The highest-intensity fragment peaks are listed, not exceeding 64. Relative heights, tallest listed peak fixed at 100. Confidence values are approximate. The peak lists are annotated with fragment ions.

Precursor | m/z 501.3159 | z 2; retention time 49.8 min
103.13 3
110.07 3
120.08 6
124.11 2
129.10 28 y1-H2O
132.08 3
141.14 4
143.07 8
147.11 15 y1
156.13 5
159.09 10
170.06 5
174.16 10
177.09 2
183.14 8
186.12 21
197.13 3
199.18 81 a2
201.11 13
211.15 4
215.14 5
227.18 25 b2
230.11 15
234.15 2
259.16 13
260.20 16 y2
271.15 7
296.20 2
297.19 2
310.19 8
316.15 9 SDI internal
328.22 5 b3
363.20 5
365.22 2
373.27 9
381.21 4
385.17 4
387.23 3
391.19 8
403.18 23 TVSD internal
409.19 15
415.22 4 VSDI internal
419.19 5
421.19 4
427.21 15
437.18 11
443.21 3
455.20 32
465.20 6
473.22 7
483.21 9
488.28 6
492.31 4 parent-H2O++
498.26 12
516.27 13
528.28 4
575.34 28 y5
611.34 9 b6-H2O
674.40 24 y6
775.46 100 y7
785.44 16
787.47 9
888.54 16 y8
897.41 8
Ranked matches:
#1 LLTVSDIIK (prob. 99%)
Calculated monoisotopic mass: 1000.6168 Da | Mass error: +0.4 ppm | Intensity explained: 51% | Measured neutral mass: 1000.617 Da | Specificity: one end was not made by the enzyme | Order taken from the database: S5-I7

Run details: enzyme=trypsin.